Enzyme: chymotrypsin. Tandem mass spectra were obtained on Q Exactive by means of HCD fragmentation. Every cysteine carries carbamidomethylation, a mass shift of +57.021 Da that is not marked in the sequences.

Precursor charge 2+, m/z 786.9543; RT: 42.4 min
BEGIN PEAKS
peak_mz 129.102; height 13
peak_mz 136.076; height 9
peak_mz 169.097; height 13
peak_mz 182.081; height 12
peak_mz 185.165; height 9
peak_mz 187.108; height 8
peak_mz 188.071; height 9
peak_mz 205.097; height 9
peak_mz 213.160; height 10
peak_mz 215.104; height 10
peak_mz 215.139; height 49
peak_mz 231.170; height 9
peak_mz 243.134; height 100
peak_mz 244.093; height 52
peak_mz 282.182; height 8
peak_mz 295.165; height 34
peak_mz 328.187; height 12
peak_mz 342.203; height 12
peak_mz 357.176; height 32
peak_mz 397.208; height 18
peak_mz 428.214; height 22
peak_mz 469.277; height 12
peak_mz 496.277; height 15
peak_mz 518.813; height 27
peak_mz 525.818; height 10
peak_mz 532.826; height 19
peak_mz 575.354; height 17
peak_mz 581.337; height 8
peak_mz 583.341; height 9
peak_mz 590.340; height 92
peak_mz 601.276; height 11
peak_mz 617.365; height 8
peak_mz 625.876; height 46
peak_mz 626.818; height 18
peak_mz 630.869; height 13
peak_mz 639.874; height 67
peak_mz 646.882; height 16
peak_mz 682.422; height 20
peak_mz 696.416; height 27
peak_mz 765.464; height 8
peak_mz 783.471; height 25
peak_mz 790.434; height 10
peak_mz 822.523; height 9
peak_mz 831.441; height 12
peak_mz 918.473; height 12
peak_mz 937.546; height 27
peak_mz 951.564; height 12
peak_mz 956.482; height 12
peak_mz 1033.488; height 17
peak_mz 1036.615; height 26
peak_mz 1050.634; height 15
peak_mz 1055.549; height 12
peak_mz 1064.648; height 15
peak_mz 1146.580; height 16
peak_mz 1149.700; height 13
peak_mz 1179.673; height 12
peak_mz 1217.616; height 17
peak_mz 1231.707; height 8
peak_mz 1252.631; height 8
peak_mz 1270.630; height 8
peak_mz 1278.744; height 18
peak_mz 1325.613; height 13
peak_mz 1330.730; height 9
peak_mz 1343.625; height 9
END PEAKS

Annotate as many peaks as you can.
182.081 (y1); 295.165 (y2); 790.434 (y7); 1231.707 (y11); 243.134 (b2); 342.203 (b3); 783.471 (b7); 951.564 (b9); 1064.648 (b10); 532.826 (b10++); 1179.673 (b11); 590.340 (b11++); 1278.744 (b12); 639.874 (b12++); 696.416 (b13++); 765.464 (b7-H2O); 581.337 (b11-H2O++); 630.869 (b12-H2O++); 215.139 (a2); 169.097 (internal PA); 185.165 (internal VL-CO); 187.108 (internal DV-CO); 213.160 (internal VL); 215.104 (internal DV); 282.182 (internal PAL); 328.187 (internal LDV); 397.208 (internal PALD); 496.277 (internal PALDV); 136.076 (immonium Y)

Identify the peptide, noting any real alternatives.
LEVGKKQPALDVLY
Probability correct: 99%
Another precursor seems to contribute: DQLALDSPKGCGTVL, 2+, precursor 787.40. Ions: 231.170 (y2); 244.093 (b2); 357.176 (b3); 428.214 (b4); 831.441 (y8); 918.473 (y9); 1146.580 (y11); 1217.616 (y12); 1343.625 (b13)